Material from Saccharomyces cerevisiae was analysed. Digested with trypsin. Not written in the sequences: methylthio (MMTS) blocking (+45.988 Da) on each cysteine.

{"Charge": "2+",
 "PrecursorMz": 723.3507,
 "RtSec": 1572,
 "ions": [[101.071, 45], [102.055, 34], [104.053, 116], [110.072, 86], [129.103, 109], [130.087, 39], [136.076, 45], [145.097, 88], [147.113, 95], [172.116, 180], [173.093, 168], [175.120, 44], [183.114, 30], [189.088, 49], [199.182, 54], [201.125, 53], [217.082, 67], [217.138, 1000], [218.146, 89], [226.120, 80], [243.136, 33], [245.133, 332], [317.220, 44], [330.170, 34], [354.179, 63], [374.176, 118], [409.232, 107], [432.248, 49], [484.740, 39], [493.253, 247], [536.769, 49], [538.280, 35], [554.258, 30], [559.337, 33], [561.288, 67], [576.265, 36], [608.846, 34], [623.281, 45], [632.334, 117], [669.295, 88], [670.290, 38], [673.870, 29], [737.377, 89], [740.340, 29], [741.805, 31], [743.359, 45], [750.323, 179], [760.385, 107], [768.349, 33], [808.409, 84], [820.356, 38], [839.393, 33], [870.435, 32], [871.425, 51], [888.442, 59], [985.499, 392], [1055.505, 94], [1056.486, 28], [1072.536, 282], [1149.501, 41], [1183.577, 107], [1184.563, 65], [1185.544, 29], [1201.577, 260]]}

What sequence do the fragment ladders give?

Precursor at m/z 723.3507 and 2+, hence neutral mass 1444.687 Da.

y ladder as read from the C-terminus, with water plus a proton (19.018) as the base:
y1 147.113: +128.095 = K
y3 317.220: +170.107 = a gap, perhaps A + V, or G + L/I
y4 432.248: +115.028 = D
y5 561.288: +129.040 = E
y6 632.334: +71.046 = A
y7 760.385: +128.051 = Q
y8 888.442: +128.057 = Q
y9 985.499: +97.057 = P
y10 1072.536: +87.037 = S
y11 1201.577: +129.041 = E
Last y ion to whole peptide (MH+): 244.12 = a gap, perhaps F + P, or L/I + M

b series, read from the N-terminus, beginning at a proton (1.007):
b2 245.133: +244.126 = a gap, perhaps F + P, or L/I + M
b3 374.176: +129.043 = E

Combined: <gap 244.126>ESPQQAED<gap 170.107>K. These steps give only the mass of each gap.

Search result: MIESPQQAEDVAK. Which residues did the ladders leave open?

MI accounts for the 244.126 gap (calc. 244.125).
VA accounts for the 170.107 gap (calc. 170.106).
Peptide mass: 1444.687 Da (calculated).

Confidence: very strong, 99%
Fragment matches:
| m/z | ion |
|---|---|
| 101.071 | Q immonium |
| 102.055 | E immonium |
| 104.053 | M immonium |
| 129.103 | y1-H2O |
| 130.087 | y1-NH3 |
| 147.113 | y1 |
| 189.088 | int. ES-CO |
| 201.125 | y2-NH3 |
| 217.082 | int. ES |
| 217.138 | a2 |
| 226.120 | int. PQ |
| 243.136 | int. IE |
| 245.133 | b2 |
| 317.220 | y3 |
| 330.170 | int. IES |
| 354.179 | int. PQQ |
| 374.176 | b3 |
| 432.248 | y4 |
| 484.740 | y9-NH3++ |
| 493.253 | y9++ |
| 536.769 | y10++ |
| 554.258 | int. PQQAE |
| 561.288 | y5 |
| 632.334 | y6 |
| 669.295 | b6-NH3 |
| 743.359 | y7-NH3 |
| 760.385 | y7 |
| 870.435 | y8-H2O |
| 871.425 | y8-NH3 |
| 888.442 | y8 |
| 985.499 | y9 |
| 1055.505 | y10-NH3 |
| 1072.536 | y10 |
| 1183.577 | y11-H2O |
| 1184.563 | y11-NH3 |
| 1201.577 | y11 |